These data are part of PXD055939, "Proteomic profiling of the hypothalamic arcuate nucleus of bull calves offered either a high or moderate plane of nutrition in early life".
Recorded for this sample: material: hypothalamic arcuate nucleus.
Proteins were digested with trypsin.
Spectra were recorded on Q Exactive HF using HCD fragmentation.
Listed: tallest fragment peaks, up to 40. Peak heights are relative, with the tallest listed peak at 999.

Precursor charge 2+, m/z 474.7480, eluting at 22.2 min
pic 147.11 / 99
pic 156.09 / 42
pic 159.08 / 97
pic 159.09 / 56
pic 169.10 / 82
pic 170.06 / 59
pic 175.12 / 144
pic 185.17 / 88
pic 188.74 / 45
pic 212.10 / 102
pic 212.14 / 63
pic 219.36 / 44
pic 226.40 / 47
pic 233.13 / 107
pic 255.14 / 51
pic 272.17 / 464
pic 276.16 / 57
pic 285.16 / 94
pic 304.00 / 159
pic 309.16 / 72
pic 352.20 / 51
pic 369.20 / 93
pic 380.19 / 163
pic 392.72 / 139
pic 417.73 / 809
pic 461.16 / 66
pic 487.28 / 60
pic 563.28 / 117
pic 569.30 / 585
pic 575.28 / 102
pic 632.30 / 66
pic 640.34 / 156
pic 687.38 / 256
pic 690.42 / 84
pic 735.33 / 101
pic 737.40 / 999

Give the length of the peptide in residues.
10 residues in total.

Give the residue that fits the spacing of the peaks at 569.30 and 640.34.
Here the gap is 71.04, a match for alanine (A) with its residue mass of 71.04.

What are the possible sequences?
GGPPAPAEPR (99%)

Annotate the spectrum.
y7 737.40; y8++ 417.73; y5 569.30; y2 272.17; b5 380.19; y6 640.34; y1 175.12; int PPAPAE 563.28; b3 212.10; y5++ 285.16; y7++ 369.20; int PA 169.10; b4 309.16; y2-NH3 255.14; a5 352.20

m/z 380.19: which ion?
Peak m/z 380.19 -> b5: the first 5 residues (GGPPA), charge 1+.

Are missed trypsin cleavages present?
Count: 0.